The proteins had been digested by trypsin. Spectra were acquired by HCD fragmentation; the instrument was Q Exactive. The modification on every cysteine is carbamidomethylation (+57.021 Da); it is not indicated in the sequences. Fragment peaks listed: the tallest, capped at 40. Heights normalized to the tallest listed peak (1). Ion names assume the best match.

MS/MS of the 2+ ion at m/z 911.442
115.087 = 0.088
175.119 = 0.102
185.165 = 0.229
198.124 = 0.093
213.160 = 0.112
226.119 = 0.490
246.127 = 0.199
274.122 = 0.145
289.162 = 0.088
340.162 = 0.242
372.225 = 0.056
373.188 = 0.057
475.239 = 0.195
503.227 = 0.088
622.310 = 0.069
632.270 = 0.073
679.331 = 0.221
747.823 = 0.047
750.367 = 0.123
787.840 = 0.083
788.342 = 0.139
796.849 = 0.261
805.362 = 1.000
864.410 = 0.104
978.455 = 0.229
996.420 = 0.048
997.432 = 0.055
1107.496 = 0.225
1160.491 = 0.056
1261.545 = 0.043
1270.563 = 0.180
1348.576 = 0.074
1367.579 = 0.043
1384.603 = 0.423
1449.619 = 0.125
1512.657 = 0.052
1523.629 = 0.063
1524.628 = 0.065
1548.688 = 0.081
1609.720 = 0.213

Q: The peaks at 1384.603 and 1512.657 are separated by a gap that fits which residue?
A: Gap of 128.054 observed, consistent with residue mass 128.059 for glutamine (Q).

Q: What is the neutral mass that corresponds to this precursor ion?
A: Using (m/z − 1.00728) × 2, the mass is 1820.869 Da.

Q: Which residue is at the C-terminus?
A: Arginine, R.

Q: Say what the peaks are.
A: y1 +R (175.119), y2 +N (289.162), y3 +W (475.239), y4 +F (622.310), y5 +G (679.331), y6 +A (750.367), y7 +N (864.410), y8 +N (978.455), y9 +E (1107.496), y10 +Y (1270.563), y11 +N (1384.603), y12 +Q (1512.657), y13 +P (1609.720), y13 2+ (805.362), b2 +IV (213.160), y11-NH3 (1367.579), y12-H2O 2+ (747.823), y13-NH3 2+ (796.849), a2 (185.165), int PQ-CO (198.124), int PQ (226.119), int PQN (340.162), int PQNY (503.227), int PQNYE (632.270)

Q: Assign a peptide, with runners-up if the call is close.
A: IVPQNYENNAGFWNR
Posterior probability: 0.90
Other candidates: nothing close

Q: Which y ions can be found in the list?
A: y1, y2, y3, y4, y5, y6, y7, y8, y9, y10, y11, y12 and y13.